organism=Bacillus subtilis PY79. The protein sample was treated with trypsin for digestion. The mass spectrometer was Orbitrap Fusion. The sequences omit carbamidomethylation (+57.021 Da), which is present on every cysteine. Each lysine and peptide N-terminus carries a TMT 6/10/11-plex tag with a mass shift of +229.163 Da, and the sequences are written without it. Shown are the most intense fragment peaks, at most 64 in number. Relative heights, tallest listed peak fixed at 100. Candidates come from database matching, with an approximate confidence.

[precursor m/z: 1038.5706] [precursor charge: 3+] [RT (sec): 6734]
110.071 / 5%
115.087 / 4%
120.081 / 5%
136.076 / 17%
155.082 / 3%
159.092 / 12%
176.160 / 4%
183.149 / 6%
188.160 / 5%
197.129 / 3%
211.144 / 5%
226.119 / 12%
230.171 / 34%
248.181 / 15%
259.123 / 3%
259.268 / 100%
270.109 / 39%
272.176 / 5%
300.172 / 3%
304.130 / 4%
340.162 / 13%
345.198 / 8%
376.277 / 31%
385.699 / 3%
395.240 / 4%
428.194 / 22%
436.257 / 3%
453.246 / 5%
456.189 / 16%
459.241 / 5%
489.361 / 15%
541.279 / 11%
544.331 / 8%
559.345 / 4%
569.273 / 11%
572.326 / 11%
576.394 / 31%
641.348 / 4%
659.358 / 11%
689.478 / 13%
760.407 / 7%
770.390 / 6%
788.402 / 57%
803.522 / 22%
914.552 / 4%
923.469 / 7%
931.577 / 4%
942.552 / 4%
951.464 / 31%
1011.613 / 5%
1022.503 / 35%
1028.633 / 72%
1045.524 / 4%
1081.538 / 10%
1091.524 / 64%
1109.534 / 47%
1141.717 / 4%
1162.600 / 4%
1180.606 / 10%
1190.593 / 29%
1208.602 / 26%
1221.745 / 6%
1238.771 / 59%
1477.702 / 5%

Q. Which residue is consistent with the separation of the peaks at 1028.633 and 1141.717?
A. The peaks are 113.084 apart, matching leucine or isoleucine (L/I) with residue mass 113.084.

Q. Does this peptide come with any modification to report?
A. No, nothing to report.

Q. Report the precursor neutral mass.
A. Mass (neutral) 3112.690 Da, computed as (m/z − 1.00728) × 3.

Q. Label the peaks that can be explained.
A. y1 at 376.277 | y2 at 489.361 | y3 at 576.394 | y4 at 689.478 | y5 at 803.522 | y6 at 931.577 | y7 at 1028.633 | y8 at 1141.717 | y9 at 1238.771 | b1 at 345.198 | b3 at 459.241 | b4 at 572.326 | b5 at 659.358 | b6 at 788.402 | b7 at 951.464 | b8 at 1022.503 | b9 at 1109.534 | b10 at 1208.602 | b13 at 1477.702 | y6-NH3 at 914.552 | y7-NH3 at 1011.613 | y9-NH3 at 1221.745 | b5-H2O at 641.348 | b6-H2O at 770.390 | b9-H2O at 1091.524 | b10-H2O at 1190.593 | a4 at 544.331 | a6 at 760.407 | a7 at 923.469 | a9 at 1081.538 | a10 at 1180.606 | PG internal at 155.082 | PL-CO internal at 183.149 | VP internal at 197.129 | PL internal at 211.144 | PQ internal at 226.119 | PGD internal at 270.109 | WL-CO internal at 272.176 | WL internal at 300.172 | PQN internal at 340.162 | PLPQ internal at 436.257 | LPQN internal at 453.246 | PGDW internal at 456.189 | PGDWL internal at 569.273 | imm. Y at 136.076 | imm. W at 159.092 | whole tag at 230.171

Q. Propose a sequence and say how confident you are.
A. DGGLSEYASVPGDWLVPLPQNLSLK (confident, 99%)

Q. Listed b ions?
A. b1, b3, b4, b5, b6, b7, b8, b9, b10 and b13.

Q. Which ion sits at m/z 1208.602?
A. Identity of m/z 1208.602: b10 - the first 10 residues (DGGLSEYASV), charge 1+.